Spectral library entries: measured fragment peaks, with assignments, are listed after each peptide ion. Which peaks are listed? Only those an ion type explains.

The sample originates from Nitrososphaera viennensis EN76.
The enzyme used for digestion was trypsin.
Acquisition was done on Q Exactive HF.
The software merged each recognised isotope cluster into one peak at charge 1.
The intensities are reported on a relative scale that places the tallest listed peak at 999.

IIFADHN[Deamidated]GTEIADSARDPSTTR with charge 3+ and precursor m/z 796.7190
175.119	28	y(1)
199.181	103	a(2)
225.098	13	int(DH-28)
227.176	107	b(2)
253.093	17	int(DH)
288.120	15	int(GTE)
334.140	21	int(FAD)
374.243	38	b(3)
430.206	17	int(DSAR)
543.288	11	y(5)-18
560.307	12	b(5)
561.299	340	y(5)
669.371	17	a(6)
697.367	27	b(6)
812.396	53	b(7)
990.498	159	y(9)
1099.509	12	b(10)
1289.649	21	y(12)
1398.646	33	b(13)
1576.760	252	y(15)
1673.772	43	y(16)-18
1691.786	334	y(16)
1810.839	48	b(17)-17
1828.847	493	y(17)
1925.856	14	y(18)-18
1943.872	181	y(18)
1996.896	16	y(19)-18
2014.909	180	y(19)
2143.962	82	y(20)-18
2161.978	699	y(20)
2258.048	15	y(21)-17
2275.064	77	y(21)
2388.145	999	precursor
Est. probability: 99%